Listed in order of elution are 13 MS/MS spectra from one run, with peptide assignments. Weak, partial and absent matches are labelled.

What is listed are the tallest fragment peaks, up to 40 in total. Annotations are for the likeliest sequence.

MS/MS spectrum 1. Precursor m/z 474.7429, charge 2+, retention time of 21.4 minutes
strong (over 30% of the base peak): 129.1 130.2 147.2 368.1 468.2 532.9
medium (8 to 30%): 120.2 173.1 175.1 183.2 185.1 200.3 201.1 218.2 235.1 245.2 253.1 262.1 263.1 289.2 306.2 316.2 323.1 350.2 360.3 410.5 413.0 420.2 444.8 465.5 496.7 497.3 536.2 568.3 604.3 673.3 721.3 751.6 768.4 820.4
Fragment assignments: 129.1 is y1-H2O, 147.2 is y1, 721.3 is y6, 316.2 is y3-NH3, 420.2 is y4, 200.3 is a2, 820.4 is y7, 262.1 is y2, 245.2 is y2-NH3
Leading candidate: KVWDSADK - almost certain
Protein: Fatty acid synthase (MSMEI_4637, I7GCU8)

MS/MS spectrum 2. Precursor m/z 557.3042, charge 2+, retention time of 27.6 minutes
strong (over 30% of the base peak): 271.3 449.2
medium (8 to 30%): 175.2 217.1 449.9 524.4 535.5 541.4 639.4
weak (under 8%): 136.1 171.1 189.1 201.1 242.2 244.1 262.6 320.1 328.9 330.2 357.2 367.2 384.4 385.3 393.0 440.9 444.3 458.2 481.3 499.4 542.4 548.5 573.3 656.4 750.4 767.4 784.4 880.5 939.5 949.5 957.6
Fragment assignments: 271.3 is y4(2+), 449.2 is y7(2+), 541.4 is y4, 175.2 is y1, 524.4 is y4-NH3, 217.1 is b2, 639.4 is y5-NH3, 573.3 is b5, 767.4 is y6-NH3, 189.1 is a2, 330.2 is b3, 880.5 is y7-NH3, 542.4 is y4 13C, 939.5 is b8, 328.9 is y5(2+), 656.4 is y5, 458.2 is b4, 444.3 is y3, 784.4 is y6
Leading candidate: TDLQDPIRR - almost certain
Protein: Putative thiosulfate sulfurtransferase (MSMEG_5789, A0R4C9)

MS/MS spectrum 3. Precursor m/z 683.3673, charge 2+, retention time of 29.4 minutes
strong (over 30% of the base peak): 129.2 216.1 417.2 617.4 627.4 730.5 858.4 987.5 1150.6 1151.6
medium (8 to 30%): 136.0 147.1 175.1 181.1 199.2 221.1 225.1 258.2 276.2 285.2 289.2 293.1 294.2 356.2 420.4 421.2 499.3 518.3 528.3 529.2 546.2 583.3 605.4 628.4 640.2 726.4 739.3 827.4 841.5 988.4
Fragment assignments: 627.4 is y6, 129.2 is a2, 294.2 is b3, 276.2 is b3-H2O, 726.4 is y7, 147.1 is y1, 640.2 is b6, 628.4 is y6 13C, 605.4 is y11(2+), 739.3 is b7
Leading candidate: GVHFAQVPPSQAK - highly likely
Protein: dTDP-4-dehydrorhamnose 3,5-epimerase (rmlC, A0QSK5)

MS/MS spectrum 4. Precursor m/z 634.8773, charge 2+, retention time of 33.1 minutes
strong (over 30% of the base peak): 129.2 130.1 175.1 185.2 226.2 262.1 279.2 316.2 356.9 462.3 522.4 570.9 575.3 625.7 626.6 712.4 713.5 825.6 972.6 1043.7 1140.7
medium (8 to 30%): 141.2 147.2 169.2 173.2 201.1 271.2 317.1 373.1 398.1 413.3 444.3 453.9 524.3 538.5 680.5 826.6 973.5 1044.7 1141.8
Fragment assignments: 712.4 is y6, 1140.7 is y10, 175.1 is y1, 570.9 is y10(2+), 1043.7 is y9, 575.3 is y5, 972.6 is y8, 825.6 is y7, 522.4 is y9(2+), 462.3 is y4, 279.2 is b3-H2O or b5(2+), 713.5 is y6 13C, 356.9 is y6(2+), 226.2 is b2, 625.7 is prec-H2O(2+), 973.5 is y8 13C, 413.3 is y7(2+), 1044.7 is y9 13C, 1141.8 is y10 13C, 826.6 is y7 13C, 444.3 is b4
Leading candidate: KPAFLHLSTVR - almost certain
Protein: Transketolase, central region (MSMEG_2467, A0QV69)

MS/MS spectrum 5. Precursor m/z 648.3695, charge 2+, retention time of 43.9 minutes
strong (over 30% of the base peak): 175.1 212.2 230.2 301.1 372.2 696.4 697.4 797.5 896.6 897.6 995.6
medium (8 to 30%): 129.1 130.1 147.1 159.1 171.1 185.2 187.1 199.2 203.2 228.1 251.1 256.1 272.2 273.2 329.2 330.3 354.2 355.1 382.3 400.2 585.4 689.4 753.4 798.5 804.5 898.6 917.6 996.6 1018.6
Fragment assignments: 896.6 is y8, 696.4 is y6, 797.5 is y7, 301.1 is b4, 212.2 is b3-H2O, 897.6 is y8 13C, 995.6 is y9, 175.1 is y1, 230.2 is b3, 372.2 is a5, 798.5 is y7 13C, 273.2 is a4, 400.2 is b5, 996.6 is y9 13C, 382.3 is b5-H2O, 256.1 is y2-H2O
Leading candidate: ATGAVVTPPEVVR - almost certain
Protein: NAD-specific glutamate dehydrogenase (gdh, A0R1C2)

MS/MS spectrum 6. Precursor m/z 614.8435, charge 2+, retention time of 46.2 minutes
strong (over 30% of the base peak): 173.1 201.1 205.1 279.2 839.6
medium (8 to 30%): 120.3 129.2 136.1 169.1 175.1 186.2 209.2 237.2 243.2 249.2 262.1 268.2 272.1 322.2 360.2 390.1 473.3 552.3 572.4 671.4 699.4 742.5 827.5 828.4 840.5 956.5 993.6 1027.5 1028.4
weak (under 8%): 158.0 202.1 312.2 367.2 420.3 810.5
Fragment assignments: 839.6 is y8, 205.1 is b2, 840.5 is y8 13C, 175.1 is y1, 572.4 is y5, 671.4 is y6, 742.5 is y7, 360.2 is y3, 473.3 is y4, 262.1 is b3, 390.1 is b4, 420.3 is y8(2+), 158.0 is y1-NH3
Leading candidate: FGGQPAVVLGQR - almost certain
Protein: Carboxyltransferase subunit of acetyl-CoA carboxylase (accD3, I7G8E8)

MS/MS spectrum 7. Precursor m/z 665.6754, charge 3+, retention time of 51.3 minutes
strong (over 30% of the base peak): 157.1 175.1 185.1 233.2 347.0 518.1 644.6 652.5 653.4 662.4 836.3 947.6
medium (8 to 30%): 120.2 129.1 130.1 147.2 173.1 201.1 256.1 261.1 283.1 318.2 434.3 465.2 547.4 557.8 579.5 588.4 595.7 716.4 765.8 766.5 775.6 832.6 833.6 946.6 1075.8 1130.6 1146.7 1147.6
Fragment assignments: 652.5 is y11(2+) or b12(2+), 347.0 is b6(2+) or y5(2+), 157.1 is y1-H2O, 233.2 is a2, 518.1 is y8(2+), 175.1 is y1, 716.4 is y12(2+), 318.2 is b3, 261.1 is b2, 765.8 is y13(2+), 120.2 is imm F, 465.2 is b4
Leading candidate: FLGM(ox)VKPGDQVDFRVDR - almost certain
Protein: Fatty acid synthase (MSMEI_4637, I7GCU8)

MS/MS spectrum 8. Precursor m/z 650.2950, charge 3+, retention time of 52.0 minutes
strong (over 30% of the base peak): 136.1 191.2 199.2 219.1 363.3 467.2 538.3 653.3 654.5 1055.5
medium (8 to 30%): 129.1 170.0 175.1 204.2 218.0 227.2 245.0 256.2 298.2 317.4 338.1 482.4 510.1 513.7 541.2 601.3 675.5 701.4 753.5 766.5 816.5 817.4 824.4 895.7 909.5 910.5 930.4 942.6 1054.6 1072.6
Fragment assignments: 653.3 is y5, 136.1 is imm Y, 538.3 is y4, 467.2 is y3, 766.5 is y6, 175.1 is y1, 824.4 is b8, 753.5 is b7, 1054.6 is b10, 541.2 is b5
Leading candidate: SGVC(cam)HIVADDELDAYER - almost certain
Protein: Propionyl-CoA carboxylase beta chain (MSMEG_4329, A0R0B6)

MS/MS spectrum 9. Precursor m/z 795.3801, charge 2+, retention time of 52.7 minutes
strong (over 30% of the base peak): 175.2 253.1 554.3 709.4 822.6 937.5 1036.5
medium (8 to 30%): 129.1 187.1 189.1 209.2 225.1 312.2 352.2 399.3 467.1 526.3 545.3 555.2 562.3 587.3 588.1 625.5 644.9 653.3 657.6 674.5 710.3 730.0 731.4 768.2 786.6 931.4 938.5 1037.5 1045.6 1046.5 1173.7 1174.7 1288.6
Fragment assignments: 937.5 is y7, 175.2 is y1, 822.6 is y6, 1036.5 is y8, 709.4 is y5, 554.3 is b5, 587.3 is y9(2+) or b10-H2O(2+), 526.3 is a5, 1173.7 is y9, 938.5 is y7 13C, 562.3 is y4, 1037.5 is y8 13C, 730.0 is y12(2+), 653.3 is b6, 399.3 is y3, 768.2 is b7, 644.9 is y10(2+), 1288.6 is y10, 545.3 is y4-NH3, 1174.7 is y9 13C, 786.6 is prec-H2O(2+), 710.3 is y5 13C, 189.1 is b2, 312.2 is y2, 555.2 is b5 13C
Leading candidate: MGIDHVDIFYSHR - almost certain
Protein: Oxidoreductase, aldo/keto reductase family (MSMEI_6564, I7FNY1)

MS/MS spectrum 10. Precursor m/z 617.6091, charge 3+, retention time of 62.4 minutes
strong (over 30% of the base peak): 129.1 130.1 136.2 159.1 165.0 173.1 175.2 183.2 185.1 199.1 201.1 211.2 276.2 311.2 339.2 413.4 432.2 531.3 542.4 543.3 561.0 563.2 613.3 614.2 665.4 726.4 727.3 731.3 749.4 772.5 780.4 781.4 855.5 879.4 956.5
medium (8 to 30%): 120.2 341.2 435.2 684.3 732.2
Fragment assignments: 613.3 is y5, 159.1 is imm W, 175.2 is y1, 726.4 is y6, 563.2 is b9(2+), 731.3 is y12(2+) or b6-NH3, 542.4 is y4, 413.4 is y3, 855.5 is y7, 276.2 is y2 or b2, 956.5 is y8, 727.3 is y6 13C, 120.2 is imm F
Leading candidate: M(ox)QDNWGFTELAEHTR - almost certain
Protein: Bacterioferritin (bfr, I7G9Y1)

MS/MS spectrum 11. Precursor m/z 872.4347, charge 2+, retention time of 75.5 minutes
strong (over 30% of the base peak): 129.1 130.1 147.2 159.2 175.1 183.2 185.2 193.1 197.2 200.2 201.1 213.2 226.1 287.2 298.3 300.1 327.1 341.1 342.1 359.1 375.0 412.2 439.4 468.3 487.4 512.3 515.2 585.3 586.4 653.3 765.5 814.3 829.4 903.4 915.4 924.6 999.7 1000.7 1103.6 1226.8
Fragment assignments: 129.1 is y1-H2O, 147.2 is y1, 183.2 is a2, 829.4 is y7, 585.3 is y5, 193.1 is b2-H2O, 915.4 is b8, 653.3 is b6, 298.3 is a3
Leading candidate: LPDQAQFDPM(ox)PLLDK - highly likely
Protein: FAD dependent oxidoreductase (MSMEI_0621, I7FWQ6)

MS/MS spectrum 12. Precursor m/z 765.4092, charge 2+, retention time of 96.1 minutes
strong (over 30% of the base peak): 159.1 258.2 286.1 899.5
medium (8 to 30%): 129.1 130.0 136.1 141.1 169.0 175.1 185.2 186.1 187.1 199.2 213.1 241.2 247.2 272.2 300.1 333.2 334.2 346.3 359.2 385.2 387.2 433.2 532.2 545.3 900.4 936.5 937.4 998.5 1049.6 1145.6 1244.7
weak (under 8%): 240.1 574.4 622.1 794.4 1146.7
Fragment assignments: 899.5 is y9, 258.2 is a2, 286.1 is b2, 900.4 is y9 13C, 175.1 is y1, 1244.7 is y12, 1145.6 is y11, 359.2 is y3, 385.2 is b3, 998.5 is y10, 545.3 is y5, 532.2 is b4, 1146.7 is y11 13C
Leading candidate: WVVFVPAADADALR - almost certain
Protein: GTP cyclohydrolase 1 type 2 homolog (MSMEI_4206, I7FPL7)

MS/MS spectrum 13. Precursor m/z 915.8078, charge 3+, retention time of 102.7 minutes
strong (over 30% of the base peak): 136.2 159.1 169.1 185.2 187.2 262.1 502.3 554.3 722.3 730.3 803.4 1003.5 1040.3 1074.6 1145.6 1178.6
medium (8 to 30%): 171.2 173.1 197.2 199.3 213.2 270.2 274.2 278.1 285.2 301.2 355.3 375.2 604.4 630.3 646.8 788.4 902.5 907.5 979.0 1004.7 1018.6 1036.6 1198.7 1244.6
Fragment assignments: 722.3 is y14(2+), 159.1 is a2, 169.1 is b2-H2O, 187.2 is b2, 375.2 is b4, 270.2 is b3-H2O, 979.0 is y19(2+), 630.3 is y6, 1198.7 is y12
Leading candidate: VSTSSTLNDALDVMLTSSHGVVVVTGR - about even

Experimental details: The sample analysed here came from Mycolicibacterium smegmatis. Sample conditions: material: whole cells; medium: Middlebrook 7H9; time: mid-exponential phase (OD600 0.8); genotype: wild type. The sample was digested using trypsin. Acquisition was done on Orbitrap Fusion. Low-resolution MS/MS; allow 0.5 m/z on fragment masses.